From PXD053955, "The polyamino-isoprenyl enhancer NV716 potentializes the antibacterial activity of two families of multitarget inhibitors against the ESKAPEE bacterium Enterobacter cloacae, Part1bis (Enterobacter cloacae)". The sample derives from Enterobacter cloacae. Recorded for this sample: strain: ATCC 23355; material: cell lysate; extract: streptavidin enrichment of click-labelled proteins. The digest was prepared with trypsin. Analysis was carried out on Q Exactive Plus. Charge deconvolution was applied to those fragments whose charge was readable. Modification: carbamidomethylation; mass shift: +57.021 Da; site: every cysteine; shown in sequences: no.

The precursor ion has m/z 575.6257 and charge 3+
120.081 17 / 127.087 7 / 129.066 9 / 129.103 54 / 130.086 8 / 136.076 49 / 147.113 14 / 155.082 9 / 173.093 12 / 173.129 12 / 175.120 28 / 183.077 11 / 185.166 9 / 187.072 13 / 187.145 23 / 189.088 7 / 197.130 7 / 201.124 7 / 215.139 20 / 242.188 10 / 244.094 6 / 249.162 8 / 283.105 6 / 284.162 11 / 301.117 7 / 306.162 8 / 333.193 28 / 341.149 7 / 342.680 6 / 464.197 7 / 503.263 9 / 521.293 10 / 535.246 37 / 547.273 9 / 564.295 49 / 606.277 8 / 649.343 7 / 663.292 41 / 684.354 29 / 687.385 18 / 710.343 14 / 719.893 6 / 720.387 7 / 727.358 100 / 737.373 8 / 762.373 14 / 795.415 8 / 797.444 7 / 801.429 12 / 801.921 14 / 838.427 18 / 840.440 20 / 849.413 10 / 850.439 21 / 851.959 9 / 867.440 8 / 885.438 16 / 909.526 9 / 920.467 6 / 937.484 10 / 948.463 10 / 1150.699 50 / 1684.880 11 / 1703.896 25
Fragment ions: 727.358 = y_5 | 136.076 = Imm-Y | 564.295 = y_4 | 175.120 = y_1 | 840.440 = y_6 | 885.438 = b_8 | 710.343 = y_5-NH3 | 242.188 = b_2 | 547.273 = y_4-NH3 | 306.162 = y_2 | 341.149 = internal-PEN
Interpretation: LKEPENSSIYSK[Carbamyl]MR
Estimated probability: 40%
Also possible: something unlisted (60%)